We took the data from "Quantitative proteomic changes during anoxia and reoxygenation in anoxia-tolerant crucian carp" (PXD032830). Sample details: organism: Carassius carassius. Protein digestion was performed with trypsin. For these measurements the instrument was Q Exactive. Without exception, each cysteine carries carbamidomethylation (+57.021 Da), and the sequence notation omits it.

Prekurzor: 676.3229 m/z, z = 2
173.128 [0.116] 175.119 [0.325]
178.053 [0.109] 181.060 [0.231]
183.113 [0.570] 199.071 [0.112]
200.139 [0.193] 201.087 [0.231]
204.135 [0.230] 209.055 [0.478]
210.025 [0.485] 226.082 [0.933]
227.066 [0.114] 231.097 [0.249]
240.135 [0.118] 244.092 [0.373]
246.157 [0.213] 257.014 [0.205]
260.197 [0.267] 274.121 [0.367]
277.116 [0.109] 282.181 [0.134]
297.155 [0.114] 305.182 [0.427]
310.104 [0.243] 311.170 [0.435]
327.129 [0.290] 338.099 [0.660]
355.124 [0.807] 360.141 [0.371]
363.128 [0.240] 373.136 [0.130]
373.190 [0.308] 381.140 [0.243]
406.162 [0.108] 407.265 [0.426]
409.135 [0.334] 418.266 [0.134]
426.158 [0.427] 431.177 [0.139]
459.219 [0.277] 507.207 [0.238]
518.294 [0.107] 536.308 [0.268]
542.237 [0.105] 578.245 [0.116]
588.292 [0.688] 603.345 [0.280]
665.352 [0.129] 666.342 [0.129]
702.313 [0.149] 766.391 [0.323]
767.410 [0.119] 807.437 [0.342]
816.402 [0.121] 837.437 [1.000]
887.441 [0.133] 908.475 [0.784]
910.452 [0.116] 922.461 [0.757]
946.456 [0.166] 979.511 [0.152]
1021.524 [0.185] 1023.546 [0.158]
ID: ENEAAATEEFIK (confident)
PTMs: none
Formula: C58H90N14O23
Bonds covered: 8 of 11
Order not fixed by the main ion series: E1-N2, A6-T7, I11-K12
Interpreted peaks: 226.08 -> b2-H2O, 227.07 -> b2-NH3, 244.09 -> b2, 260.20 -> y2, 355.12 -> b3-H2O, 360.14 -> int. TEE, 373.14 -> b3, 406.16 -> int. EEF, 407.27 -> y3, 426.16 -> b4-H2O, 431.18 -> int. ATEE, 507.21 -> int. TEEF, 518.29 -> y4-H2O, 536.31 -> y4, 665.35 -> y5, 837.44 -> y7, 908.48 -> y8, 979.51 -> y9